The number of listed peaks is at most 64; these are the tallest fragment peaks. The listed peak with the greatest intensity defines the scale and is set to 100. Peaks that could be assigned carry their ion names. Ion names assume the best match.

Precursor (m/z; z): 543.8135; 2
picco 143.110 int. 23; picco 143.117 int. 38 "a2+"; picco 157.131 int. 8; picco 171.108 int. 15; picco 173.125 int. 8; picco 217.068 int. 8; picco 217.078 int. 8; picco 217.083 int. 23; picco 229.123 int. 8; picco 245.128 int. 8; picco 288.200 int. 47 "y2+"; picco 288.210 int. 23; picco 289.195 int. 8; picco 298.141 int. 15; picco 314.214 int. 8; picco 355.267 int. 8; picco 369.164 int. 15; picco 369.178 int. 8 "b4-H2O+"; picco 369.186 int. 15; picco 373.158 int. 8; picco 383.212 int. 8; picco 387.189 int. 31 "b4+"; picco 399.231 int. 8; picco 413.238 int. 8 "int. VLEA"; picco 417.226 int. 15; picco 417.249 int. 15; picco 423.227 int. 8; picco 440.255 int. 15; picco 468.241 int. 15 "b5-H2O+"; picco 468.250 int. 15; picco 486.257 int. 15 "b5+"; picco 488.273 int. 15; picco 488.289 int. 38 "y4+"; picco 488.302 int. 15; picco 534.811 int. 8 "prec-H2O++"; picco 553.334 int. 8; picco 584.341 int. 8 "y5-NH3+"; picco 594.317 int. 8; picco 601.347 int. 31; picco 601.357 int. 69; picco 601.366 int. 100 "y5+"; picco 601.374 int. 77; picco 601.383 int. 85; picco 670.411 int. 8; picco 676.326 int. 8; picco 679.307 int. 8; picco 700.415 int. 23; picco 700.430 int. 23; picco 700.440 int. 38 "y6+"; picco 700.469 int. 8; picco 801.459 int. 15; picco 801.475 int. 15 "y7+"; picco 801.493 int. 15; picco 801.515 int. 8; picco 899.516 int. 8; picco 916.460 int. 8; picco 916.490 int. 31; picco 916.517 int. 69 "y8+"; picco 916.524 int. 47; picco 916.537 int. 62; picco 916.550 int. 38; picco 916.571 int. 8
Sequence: LGDTVLEALR - moderate / LGDVTLEALR - very low
Neutral mass: 1085.612 Da

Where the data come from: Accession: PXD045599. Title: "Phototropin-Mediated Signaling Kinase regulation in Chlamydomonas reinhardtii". Sample: Chlamydomonas reinhardtii. The proteins underwent trypsin digestion. The mass spectrometer was TripleTOF 5600.